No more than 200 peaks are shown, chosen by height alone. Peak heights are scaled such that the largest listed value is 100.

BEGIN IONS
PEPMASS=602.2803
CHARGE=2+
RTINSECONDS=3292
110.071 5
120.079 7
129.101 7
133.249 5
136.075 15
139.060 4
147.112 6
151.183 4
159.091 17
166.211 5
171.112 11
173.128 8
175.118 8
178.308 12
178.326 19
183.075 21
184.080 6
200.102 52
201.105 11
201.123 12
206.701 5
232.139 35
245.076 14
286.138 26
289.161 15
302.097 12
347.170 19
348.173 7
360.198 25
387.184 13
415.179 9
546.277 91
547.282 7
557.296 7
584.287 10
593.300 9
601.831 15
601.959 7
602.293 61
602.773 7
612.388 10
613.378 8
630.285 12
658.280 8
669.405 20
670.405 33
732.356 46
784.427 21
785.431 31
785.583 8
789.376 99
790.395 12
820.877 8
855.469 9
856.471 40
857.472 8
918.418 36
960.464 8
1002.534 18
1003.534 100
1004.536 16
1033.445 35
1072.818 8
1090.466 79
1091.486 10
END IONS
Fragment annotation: 175.118 -> y1; 232.139 -> y2; 360.198 -> y3; 546.277 -> y4; 732.356 -> y5; 789.376 -> y6; 918.418 -> y7; 1033.445 -> y8; 1090.466 -> y9; 171.112 -> b2; 286.138 -> b3; 415.179 -> b4; 658.280 -> b6; 387.184 -> a4; 630.285 -> a6; 245.076 -> int(DE); 302.097 -> int(GDE); 159.091 -> imm. W; 547.282 -> y4 iso1
Suggested sequence: LGDEGWWQGR
How sure: very high
Error: -0.7 ppm
Share of listed intensity explained: 44%
Measured neutral mass: 1202.546 Da

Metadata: The study's record names Yarrowia lipolytica and Rhodotorula toruloides. Experimental condition: strain: IFO0880; material: cells; method: label-free data-dependent acquisition, Orbitrap Fusion Lumos. The sample was digested using trypsin. Ion dissociation was performed by HCD.